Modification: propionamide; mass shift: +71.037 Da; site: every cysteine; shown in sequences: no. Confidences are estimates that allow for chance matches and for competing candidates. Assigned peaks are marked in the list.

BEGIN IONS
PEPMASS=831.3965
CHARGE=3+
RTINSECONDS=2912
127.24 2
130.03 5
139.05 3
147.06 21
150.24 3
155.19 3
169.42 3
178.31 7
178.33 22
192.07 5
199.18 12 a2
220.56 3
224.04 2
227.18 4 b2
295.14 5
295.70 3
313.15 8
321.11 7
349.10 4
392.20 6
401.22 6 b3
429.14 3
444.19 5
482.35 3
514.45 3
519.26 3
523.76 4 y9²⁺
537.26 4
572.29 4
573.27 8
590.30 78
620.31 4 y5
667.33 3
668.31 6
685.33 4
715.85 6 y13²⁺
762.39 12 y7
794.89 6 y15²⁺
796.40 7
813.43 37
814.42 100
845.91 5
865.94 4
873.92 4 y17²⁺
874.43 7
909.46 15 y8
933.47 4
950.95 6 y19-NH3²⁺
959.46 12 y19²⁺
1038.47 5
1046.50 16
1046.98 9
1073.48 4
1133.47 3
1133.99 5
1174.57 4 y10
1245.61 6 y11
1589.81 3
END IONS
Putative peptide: ILCCGNGTSAANAQHFAASMINR - 99%
Mods: only the fixed ones | Calculated monoisotopic mass: 2491.1519 Da | Error: +6.3 ppm | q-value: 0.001 | Observed mass: 2491.168 Da | Order not fixed by the main ion series: G5-N6, G7-T8, S9-A10, A11-N12, S19-R23

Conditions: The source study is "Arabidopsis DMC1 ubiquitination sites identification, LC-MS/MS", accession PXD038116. Protease used: trypsin. Measured on Orbitrap Fusion Lumos.